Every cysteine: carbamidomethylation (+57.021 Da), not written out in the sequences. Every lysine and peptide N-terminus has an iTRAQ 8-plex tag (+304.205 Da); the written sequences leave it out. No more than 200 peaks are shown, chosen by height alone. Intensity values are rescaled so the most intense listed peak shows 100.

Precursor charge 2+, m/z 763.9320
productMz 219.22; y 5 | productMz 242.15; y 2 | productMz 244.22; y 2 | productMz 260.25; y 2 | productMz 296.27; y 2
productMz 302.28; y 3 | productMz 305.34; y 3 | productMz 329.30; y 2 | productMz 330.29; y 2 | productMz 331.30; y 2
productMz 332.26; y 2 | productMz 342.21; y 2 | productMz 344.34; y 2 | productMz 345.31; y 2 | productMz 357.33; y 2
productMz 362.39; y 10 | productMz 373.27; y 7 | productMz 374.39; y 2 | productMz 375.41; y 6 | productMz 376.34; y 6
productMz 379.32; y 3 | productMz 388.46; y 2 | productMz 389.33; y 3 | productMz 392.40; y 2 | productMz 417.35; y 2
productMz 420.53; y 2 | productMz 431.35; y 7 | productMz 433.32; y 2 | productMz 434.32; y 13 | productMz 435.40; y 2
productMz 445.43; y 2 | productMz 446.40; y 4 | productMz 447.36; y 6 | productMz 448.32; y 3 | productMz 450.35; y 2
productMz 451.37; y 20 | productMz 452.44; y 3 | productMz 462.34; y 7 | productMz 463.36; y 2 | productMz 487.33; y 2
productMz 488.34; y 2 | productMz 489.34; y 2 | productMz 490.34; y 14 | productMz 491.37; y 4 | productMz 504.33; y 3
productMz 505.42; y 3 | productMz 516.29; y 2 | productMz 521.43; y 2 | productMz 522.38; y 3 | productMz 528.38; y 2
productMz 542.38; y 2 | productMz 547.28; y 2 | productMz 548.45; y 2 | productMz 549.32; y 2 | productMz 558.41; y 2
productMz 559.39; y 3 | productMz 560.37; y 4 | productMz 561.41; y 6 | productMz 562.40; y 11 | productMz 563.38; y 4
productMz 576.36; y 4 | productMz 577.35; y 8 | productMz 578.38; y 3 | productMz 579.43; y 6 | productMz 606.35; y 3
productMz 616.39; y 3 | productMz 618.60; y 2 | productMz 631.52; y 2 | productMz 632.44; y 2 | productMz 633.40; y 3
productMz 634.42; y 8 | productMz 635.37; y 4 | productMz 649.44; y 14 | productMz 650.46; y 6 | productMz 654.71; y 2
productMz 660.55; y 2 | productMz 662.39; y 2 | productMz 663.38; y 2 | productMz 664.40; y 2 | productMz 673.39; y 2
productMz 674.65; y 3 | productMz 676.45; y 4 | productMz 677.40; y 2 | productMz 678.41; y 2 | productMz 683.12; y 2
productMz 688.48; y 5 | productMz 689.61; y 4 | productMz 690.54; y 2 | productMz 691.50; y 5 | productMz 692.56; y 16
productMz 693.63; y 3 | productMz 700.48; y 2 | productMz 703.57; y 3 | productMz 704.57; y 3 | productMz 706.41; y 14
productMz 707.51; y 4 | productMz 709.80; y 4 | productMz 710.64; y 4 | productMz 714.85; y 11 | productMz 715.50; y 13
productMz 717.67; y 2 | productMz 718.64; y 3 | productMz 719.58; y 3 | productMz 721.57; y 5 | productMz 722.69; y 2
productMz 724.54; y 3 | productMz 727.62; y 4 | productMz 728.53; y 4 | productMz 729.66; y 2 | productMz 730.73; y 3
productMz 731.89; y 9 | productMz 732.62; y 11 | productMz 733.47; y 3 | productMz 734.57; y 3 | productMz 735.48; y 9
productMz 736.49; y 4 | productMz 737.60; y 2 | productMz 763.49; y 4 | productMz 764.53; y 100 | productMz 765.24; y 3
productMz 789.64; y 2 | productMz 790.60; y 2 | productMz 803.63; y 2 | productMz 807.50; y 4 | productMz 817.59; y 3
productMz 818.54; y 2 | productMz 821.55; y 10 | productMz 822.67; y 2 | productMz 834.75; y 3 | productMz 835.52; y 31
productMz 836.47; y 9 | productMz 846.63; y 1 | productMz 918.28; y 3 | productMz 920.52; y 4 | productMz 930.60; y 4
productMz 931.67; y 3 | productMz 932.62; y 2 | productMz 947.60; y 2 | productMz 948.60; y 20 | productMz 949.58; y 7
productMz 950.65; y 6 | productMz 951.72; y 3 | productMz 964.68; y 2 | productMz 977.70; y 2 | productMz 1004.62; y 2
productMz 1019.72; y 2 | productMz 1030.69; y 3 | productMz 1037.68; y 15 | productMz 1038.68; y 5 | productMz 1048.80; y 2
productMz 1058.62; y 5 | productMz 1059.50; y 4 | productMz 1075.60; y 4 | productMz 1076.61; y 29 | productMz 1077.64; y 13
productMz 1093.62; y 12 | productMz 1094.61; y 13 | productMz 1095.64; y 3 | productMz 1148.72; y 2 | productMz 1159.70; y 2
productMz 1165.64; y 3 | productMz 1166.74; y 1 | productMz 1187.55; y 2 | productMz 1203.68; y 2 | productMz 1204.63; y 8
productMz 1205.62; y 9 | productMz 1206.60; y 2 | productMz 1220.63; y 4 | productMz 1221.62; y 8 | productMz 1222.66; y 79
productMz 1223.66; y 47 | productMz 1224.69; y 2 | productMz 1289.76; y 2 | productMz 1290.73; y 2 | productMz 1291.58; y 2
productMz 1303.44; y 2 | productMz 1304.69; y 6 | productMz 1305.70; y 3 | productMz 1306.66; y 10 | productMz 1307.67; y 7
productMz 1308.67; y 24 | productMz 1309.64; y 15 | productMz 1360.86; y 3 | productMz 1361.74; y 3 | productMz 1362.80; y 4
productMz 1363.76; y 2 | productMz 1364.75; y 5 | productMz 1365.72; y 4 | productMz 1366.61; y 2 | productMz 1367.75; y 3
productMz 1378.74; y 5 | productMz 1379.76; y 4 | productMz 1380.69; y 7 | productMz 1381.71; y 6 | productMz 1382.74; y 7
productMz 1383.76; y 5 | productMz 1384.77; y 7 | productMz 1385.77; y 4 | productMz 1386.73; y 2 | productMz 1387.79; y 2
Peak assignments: 362.39 -> b1+, 434.32 -> y1-NH3+, 435.40 -> y1-NH3+ 13C, 451.37 -> y1+, 452.44 -> y1+ 13C, 462.34 -> a2+, 490.34 -> b2+, 491.37 -> b2+ 13C, 559.39 -> b3-H2O+, 560.37 -> b3-NH3+, 561.41 -> y2-H2O+, 562.40 -> y2-NH3+, 563.38 -> y2-NH3+ 13C, 577.35 -> b3+, 578.38 -> b3+ 13C, 579.43 -> y2+, 692.56 -> y3+, 693.63 -> y3+ 13C, 706.41 -> b4+, 707.51 -> b4+ 13C, 821.55 -> y4+, 822.67 -> y4+ 13C, 835.52 -> b5+, 836.47 -> b5+ 13C, 930.60 -> b6-H2O+, 931.67 -> b6-H2O+ 13C, 948.60 -> b6+, 949.58 -> b6+ 13C, 1037.68 -> y6+, 1038.68 -> y6+ 13C, 1058.62 -> b7-H2O+, 1076.61 -> b7+, 1077.64 -> b7+ 13C, 1148.72 -> y7-NH3+
First choice: GQSEEIQK
Assignment confidence: near certain
Could also be: nothing close
Calculated monoisotopic mass: 1525.8561 Da
Precursor mass error: -4.4 ppm
Intensity explained: 27%
Cleavages seen: 7 of 7
Protein match: Large ribosomal subunit protein eL24 (Rpl24, P83732)
Order not shown by the fragments: none

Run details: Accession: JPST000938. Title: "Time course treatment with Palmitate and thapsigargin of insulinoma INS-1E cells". This sample is of Rattus rattus origin. The sample: material: INS-1E insulinoma cells; strain: INS-1E. The digest was prepared with trypsin. Fragmentation by CID; spectra measured on LTQ Orbitrap Velos. Low-resolution MS/MS; allow 0.5 m/z on fragment masses.